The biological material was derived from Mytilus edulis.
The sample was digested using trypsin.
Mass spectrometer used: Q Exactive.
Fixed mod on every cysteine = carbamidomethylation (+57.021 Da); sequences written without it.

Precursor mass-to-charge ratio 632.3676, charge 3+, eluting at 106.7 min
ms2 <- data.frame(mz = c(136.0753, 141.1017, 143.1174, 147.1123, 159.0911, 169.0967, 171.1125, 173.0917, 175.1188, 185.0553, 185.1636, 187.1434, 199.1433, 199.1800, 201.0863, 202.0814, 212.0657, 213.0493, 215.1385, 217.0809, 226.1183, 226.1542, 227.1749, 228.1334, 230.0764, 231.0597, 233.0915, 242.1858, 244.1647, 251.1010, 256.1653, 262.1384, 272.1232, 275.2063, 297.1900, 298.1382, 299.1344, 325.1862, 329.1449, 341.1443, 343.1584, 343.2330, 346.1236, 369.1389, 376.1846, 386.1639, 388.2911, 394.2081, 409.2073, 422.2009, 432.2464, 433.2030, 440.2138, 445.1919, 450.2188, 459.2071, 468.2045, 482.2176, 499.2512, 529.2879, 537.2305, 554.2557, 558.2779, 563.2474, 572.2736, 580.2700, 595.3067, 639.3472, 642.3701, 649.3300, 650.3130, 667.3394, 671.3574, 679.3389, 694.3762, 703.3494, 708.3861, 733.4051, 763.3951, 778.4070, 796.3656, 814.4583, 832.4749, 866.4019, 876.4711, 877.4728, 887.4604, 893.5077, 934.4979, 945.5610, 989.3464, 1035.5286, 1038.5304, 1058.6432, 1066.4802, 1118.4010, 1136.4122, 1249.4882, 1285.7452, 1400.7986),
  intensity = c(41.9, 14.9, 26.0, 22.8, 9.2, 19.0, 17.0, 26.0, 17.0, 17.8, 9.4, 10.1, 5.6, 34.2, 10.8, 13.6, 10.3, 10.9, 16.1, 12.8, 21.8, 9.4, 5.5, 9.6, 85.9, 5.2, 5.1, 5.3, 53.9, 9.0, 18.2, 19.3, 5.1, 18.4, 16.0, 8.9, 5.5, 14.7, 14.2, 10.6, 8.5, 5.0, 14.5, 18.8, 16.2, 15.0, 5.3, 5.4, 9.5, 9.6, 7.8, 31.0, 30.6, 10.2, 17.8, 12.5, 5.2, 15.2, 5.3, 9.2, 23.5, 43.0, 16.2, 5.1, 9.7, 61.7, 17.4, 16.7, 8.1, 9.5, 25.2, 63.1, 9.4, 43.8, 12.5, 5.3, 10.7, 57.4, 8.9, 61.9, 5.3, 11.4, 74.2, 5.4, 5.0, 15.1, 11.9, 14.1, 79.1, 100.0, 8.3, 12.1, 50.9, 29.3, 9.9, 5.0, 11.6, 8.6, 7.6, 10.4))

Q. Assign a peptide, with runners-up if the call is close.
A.
1. AVPAGVDNLILVSEEIKK [0.99]

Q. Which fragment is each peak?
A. y8 (945.5610) | y7 (832.4749) | y6 (733.4051) | y9 (1058.6432) | a2 (143.1174) | y1 (147.1123) | y2 (275.2063) | b2 (171.1125) | y15²⁺ (814.4583) | y12 (1400.7986) | y3 (388.2911)